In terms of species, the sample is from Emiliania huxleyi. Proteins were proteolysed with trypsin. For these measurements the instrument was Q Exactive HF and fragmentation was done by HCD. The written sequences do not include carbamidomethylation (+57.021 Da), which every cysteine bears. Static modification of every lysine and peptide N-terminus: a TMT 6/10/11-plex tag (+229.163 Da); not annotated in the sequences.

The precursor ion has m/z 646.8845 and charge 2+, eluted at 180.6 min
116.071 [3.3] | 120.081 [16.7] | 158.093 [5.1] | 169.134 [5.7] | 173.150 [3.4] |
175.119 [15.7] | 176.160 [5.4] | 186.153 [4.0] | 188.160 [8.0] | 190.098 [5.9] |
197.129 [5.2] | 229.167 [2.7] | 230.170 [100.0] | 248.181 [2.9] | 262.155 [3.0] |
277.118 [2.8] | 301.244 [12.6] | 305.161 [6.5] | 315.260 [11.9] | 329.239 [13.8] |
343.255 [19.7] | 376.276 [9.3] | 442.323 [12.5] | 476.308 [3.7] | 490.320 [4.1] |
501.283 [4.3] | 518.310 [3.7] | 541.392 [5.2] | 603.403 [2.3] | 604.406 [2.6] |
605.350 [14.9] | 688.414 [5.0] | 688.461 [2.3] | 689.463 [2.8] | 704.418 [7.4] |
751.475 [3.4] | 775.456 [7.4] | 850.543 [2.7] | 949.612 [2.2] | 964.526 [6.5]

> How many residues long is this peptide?
Number of residues: 9.

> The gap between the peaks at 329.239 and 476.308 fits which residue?
The step is 147.069; phenylalanine (F) has residue mass 147.068 and matches it.

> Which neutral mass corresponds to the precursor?
(m/z − 1.00728) × 2 = 1291.754 Da.

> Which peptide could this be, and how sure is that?
VFEVAPVFR
Certainty: almost certain

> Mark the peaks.
y1 +R at 175.119 | y4 +PVF at 518.310 | y6 +VA at 688.414 | y8 +FE at 964.526 | b1 +V at 329.239 | b2 +F at 476.308 | b3 +E at 605.350 | b4 +V at 704.418 | b5 +A at 775.456 | y1-NH3 at 158.093 | y2-NH3 at 305.161 | y4-NH3 at 501.283 | a1 at 301.244 | imm F at 120.081 | cleaved tag at 230.170

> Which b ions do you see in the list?
b1, b2, b3, b4 and b5.